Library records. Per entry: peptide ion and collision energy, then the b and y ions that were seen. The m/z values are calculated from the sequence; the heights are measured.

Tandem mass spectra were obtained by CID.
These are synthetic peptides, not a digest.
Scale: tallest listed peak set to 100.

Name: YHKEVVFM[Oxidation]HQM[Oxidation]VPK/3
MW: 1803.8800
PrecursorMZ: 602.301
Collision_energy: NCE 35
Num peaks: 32
215.116 1 b3++
244.166 14 y2
301.130 38 b2
329.171 3 b5++
343.234 4 y3
378.197 4 y6++
429.224 5 b3
452.240 6 b7++
490.269 5 y4
525.249 12 y8++
525.758 12 b8++
558.267 12 b4
574.783 28 y9++
594.287 23 b9++
618.328 6 y5
624.317 7 y10++
657.336 9 b5
658.316 5 b10++
688.839 19 y11++
731.834 4 b11++
752.886 100 y12++
755.387 10 y6
756.404 8 b6
781.368 26 b12++
821.416 6 y13++
902.422 4 y7
903.472 5 b7
1049.491 2 y8
1050.508 2 b8
1148.559 1 y9
1315.625 1 b10
1376.670 1 y11

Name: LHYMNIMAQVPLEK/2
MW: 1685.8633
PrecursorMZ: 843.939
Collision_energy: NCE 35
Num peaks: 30
251.150 16 b2
276.155 5 y2
389.239 4 y3
414.214 33 b3
452.214 1 b7++
458.252 2 y8++
486.292 84 y4
545.254 4 b4
585.361 22 y5
601.296 5 b10++
637.336 6 y11++
659.297 8 b5
706.365 4 b12++
713.419 23 y6
770.886 3 b13++
772.381 57 b6
784.456 40 y7
787.397 35 y13++
903.422 22 b7
915.497 59 y8
974.459 27 b8
1028.581 16 y9
1102.517 29 b9
1142.624 40 y10
1201.586 100 b10
1273.664 45 y11
1298.638 2 b11
1411.723 1 b12
1436.728 92 y12
1540.765 10 b13

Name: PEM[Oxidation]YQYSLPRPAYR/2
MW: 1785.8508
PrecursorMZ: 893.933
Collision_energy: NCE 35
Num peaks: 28
338.182 2 y2
374.138 12 b3
409.219 2 y3
480.275 2 y8++
506.272 47 y4
537.201 5 b4
641.300 2 b10++
662.373 1 y5
665.260 11 b5
689.827 7 b11++
707.367 14 y11++
725.345 4 b12++
759.426 13 y6
780.885 100 y12++
806.877 4 b13++
828.323 16 b6
845.406 16 y13++
872.510 55 y7
915.355 4 b7
959.542 8 y8
1028.439 4 b8
1122.605 5 y9
1125.492 2 b9
1250.664 1 y10
1281.593 24 b10
1413.727 1 y11
1449.683 1 b12
1612.746 16 b13

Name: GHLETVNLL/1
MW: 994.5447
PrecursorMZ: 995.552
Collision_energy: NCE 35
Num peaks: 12
308.172 1 b3
359.229 1 y3
437.214 5 b4
458.297 1 y4
538.262 5 b5
559.345 1 y5
637.330 30 b6
688.388 1 y6
751.373 20 b7
801.472 4 y7
864.457 100 b8
938.531 1 y8

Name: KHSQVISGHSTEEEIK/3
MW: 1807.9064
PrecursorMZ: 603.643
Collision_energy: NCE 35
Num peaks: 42
195.123 1 y3++
241.130 1 b4++
260.197 10 y2
266.161 2 b2
324.166 1 y5++
347.206 1 b6++
353.193 1 b3
389.239 2 y3
418.206 1 y7++
419.233 1 b8++
481.252 2 b4
486.735 5 y8++
487.762 6 b9++
515.246 5 y9++
518.282 5 y4
531.278 6 b10++
558.762 8 y10++
580.320 5 b5
581.802 19 b11++
615.304 2 y11++
646.323 4 b12++
647.325 3 y5
664.838 3 y12++
693.404 3 b6
710.844 2 b13++
748.372 5 y6
772.384 30 y14++
775.366 39 b14++
780.436 2 b7
831.908 22 b15++
835.404 11 y7
837.458 4 b8
840.913 100 y15++
972.463 4 y8
974.517 1 b9
1029.485 1 y9
1061.549 3 b10
1116.517 3 y10
1162.596 1 b11
1229.601 1 y11
1456.728 1 y13
1543.760 1 y14

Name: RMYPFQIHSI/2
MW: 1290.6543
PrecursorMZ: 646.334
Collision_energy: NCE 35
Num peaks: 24
219.134 2 y2
288.149 1 b2
299.171 1 y5++
348.170 2 b5++
356.193 19 y3
412.200 4 b6++
421.232 1 y7++
451.212 20 b3
468.742 10 b7++
469.277 10 y4
537.271 100 b8++
548.265 2 b4
568.284 1 y9++
580.787 96 b9++
597.336 2 y5
695.333 7 b5
744.404 1 y6
823.392 30 b6
841.457 12 y7
936.476 95 b7
1004.520 2 y8
1073.535 6 b8
1135.560 1 y9
1160.567 1 b9

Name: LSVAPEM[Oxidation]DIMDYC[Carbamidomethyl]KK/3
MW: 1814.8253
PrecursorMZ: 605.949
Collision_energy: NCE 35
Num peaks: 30
201.123 4 b2
218.123 1 y3++
275.208 1 y2
300.192 3 b3
357.168 1 y5++
371.229 5 b4
422.688 1 y6++
435.238 1 y3
468.282 1 b5
479.230 1 y7++
536.744 1 y8++
597.324 2 b6
598.302 1 y4
674.783 1 y10++
713.329 1 y5
723.309 50 y11++
744.360 1 b7
758.828 76 y12++
808.362 100 y13++
844.369 1 y6
851.878 35 y14++
859.387 1 b8
957.453 1 y7
972.471 1 b9
1072.480 1 y8
1103.511 1 b10
1218.538 1 b11
1219.516 1 y9
1348.558 1 y10
1541.632 1 b13

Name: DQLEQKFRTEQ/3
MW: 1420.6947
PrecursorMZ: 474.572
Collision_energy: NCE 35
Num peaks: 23
147.076 2 y1
244.093 22 b2
276.119 1 y2
340.672 2 y5++
357.177 4 b3
371.690 1 b6++
377.167 1 y3
404.719 3 y6++
445.224 1 b7++
468.749 2 y7++
486.219 1 b4
523.275 3 b8++
533.268 30 y4
533.270 30 y8++
573.799 1 b9++
589.812 100 y9++
614.278 1 b5
638.320 26 b10++
653.841 1 y10++
680.336 3 y5
742.373 1 b6
808.431 1 y6
936.490 1 y7